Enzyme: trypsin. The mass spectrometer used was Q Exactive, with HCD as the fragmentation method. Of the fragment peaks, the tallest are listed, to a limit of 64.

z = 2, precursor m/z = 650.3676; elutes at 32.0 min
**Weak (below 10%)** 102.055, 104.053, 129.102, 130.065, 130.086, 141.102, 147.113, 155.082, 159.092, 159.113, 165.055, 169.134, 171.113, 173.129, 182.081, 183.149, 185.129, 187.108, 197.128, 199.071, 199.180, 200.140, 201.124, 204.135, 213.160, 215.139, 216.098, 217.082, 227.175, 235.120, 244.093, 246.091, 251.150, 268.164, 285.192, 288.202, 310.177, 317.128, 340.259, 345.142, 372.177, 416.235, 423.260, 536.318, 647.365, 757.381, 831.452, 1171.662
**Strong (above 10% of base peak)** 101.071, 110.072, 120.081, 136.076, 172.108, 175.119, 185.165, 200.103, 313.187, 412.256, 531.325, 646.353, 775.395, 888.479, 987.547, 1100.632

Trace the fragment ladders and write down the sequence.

The neutral mass is 1298.721 Da for the 2+ precursor at m/z 650.3676.

y ladder as read from the C-terminus, with water plus a proton (19.018) as the base:
y1 175.119: +156.101 = R
y2 288.202: +113.083 = L/I
y ion 531.325: +243.123 = a mass that would fit D + K, or R + S
y ion 646.353: +115.028 = D
y ion 775.395: +129.042 = E
y ion 888.479: +113.084 = L/I
y ion 987.547: +99.068 = V
y ion 1100.632: +113.085 = L/I
y ion 1171.662: +71.030 = A
Last y ion to whole peptide (MH+): 128.07 = A with the terminal +57.02

b ladder, starting at 1.007 for a proton, read from the N-terminus:
b2 200.103: +199.096 = a mass that would fit A + Q
b3 313.187: +113.084 = L/I
b4 412.256: +99.069 = V

Reading, N- to C-terminus: [Carbamidomethyl]-AALVLED(243.123 Da)LR (unresolved stretches are given as masses). L stands for leucine or isoleucine, which have the same mass.

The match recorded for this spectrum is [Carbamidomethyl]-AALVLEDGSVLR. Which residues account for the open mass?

GSV weighs 243.122, for the gap of 243.123.
The whole peptide comes to 1298.719 Da, against 1298.721 measured.

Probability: 85%
What each peak is:
ion	m/z
b2	200.103
a2	172.108
b3	313.187
y8	888.479
a1	101.071
y5	531.325
y9	987.547
y7	775.395
y10	1100.632
y1	175.119
y6	646.353
b4	412.256
internal LV-CO	185.165
internal SV-CO	159.113
internal LV	213.160
y2	288.202
internal SV	187.108
internal AL	185.129
a3	285.192
y11	1171.662
Imm-E	102.055
y7-H2O	757.381